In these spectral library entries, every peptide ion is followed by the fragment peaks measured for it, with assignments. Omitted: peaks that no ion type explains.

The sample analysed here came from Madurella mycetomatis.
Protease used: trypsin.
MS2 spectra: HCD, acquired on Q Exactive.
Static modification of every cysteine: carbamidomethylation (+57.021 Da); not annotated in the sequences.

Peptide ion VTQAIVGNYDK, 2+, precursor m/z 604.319
#1 147.11 <203> <y1>
#2 157.13 <72> <int(AI-CO)>
#3 172.07 <111> <int(GN)>
#4 172.11 <86> <int(QA-CO)>
#5 173.13 <310> <a2>
#6 183.11 <208> <b2-H2O>
#7 185.13 <92> <int(AI)>
#8 185.16 <93> <int(IV-CO)>
#9 200.10 <190> <int(QA)>
#10 201.12 <153> <b2>
#11 212.10 <81> <int(TQ-H2O)>
#12 213.16 <119> <int(IV)>
#13 230.11 <296> <int(TQ)>
#14 244.13 <88> <y2-H2O>
#15 250.12 <78> <int(NY-CO)>
#16 251.10 <136> <int(YD-CO)>
#17 262.14 <382> <y2>
#18 271.14 <261> <int(VGN)>
#19 278.12 <72> <int(NY)>
#20 279.10 <69> <int(YD)>
#21 301.15 <327> <int(TQA)>
#22 311.17 <343> <b3-H2O>
#23 313.19 <86> <int(QAI)>
#24 329.18 <137> <b3>
#25 400.22 <228> <b4>
#26 407.20 <59> <y3-H2O>
#27 425.20 <438> <y3>
#28 434.20 <95> <int(VGNY)>
#29 450.16 <109> <int(GNYD)>
#30 539.24 <150> <y4>
#31 579.24 <87> <y5-NH3>
#32 596.27 <1000> <y5>
#33 695.33 <869> <y6>
#34 808.42 <370> <y7>
#35 879.46 <490> <y8>
#36 990.50 <108> <y9-NH3>
Assignment confidence: 99%